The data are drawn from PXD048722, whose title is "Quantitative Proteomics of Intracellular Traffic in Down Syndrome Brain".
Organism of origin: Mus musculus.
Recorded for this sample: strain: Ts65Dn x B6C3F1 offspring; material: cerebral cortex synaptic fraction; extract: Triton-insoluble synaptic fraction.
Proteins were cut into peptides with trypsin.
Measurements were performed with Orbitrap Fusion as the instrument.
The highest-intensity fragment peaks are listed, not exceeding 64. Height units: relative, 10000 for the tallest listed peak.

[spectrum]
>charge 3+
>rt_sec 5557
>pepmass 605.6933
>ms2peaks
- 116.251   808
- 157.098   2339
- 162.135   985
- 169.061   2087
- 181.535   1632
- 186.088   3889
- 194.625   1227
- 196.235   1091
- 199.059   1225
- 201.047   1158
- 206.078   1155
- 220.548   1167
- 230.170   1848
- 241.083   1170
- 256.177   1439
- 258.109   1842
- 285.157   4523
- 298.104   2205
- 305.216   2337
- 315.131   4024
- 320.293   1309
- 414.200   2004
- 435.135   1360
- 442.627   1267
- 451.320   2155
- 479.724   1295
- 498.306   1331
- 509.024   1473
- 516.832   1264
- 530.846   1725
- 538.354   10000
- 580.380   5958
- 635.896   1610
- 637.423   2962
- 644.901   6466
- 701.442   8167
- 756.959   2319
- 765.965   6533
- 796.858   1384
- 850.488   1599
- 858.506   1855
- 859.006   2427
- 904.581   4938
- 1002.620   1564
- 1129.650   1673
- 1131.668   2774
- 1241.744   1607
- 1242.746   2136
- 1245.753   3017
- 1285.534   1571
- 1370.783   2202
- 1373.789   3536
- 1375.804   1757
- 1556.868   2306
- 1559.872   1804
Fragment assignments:
157.098 → b2
186.088 → internal-GQ
256.177 → internal-VR
258.109 → internal-QE
285.157 → b3
305.216 → tag ion
315.131 → internal-GQE
414.200 → b4
451.320 → y1
498.306 → internal-IEVR
530.846 → y7^2
538.354 → y2
580.380 → y8^2
635.896 → y9-H2O^2
637.423 → y3
644.901 → y9^2
701.442 → y10^2
756.959 → y11-H2O^2
765.965 → y11^2
858.506 → y13^2
859.006 → y13^2 13C
904.581 → y6
Peptide candidates:
1) VGQEIEVRPGIVSK(tmtpro) 99%
Elemental formula: C74[13C]7H140N20[15N]2O24; Calculated mass: 1814.0586 Da; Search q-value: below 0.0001; Order not fixed by the main ion series: P9-I11